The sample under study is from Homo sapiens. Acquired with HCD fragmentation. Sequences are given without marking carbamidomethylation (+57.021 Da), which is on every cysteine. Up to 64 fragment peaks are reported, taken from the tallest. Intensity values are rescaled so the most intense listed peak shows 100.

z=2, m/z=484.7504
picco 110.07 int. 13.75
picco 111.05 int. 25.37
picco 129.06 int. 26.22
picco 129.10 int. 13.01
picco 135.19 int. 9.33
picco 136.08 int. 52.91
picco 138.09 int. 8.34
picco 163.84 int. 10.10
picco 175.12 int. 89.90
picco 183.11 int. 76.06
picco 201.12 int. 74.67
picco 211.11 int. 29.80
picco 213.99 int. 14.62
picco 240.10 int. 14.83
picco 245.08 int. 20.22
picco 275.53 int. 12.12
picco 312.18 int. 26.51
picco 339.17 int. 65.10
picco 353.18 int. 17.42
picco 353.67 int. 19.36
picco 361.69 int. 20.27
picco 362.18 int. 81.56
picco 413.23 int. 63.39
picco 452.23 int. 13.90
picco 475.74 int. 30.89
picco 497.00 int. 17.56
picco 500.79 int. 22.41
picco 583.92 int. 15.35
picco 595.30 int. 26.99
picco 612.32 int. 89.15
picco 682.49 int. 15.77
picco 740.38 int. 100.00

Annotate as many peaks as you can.
110.07 (immonium H), 175.12 (y1), 201.12 (a2), 211.11 (b2-H2O), 312.18 (y2), 339.17 (b3-H2O), 361.69 (y6-H2O++), 362.18 (y6-NH3++), 413.23 (y3), 475.74 (prec-H2O++), 595.30 (y5-NH3), 612.32 (y5), 740.38 (y6)

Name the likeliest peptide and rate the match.
1) EVQQATHR (prob. 99%)

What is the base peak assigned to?
Ion y6 is the peak at m/z 740.38: the last 6 residues (QQATHR), charge 1+.

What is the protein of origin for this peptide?
Ataxin-1 (ATXN1, P54253), residues 396 to 403.

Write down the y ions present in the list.
y1, y2, y3, y5 and y6.

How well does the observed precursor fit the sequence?
Referenced to the computed m/z of 484.7490, the error is +2.8 ppm.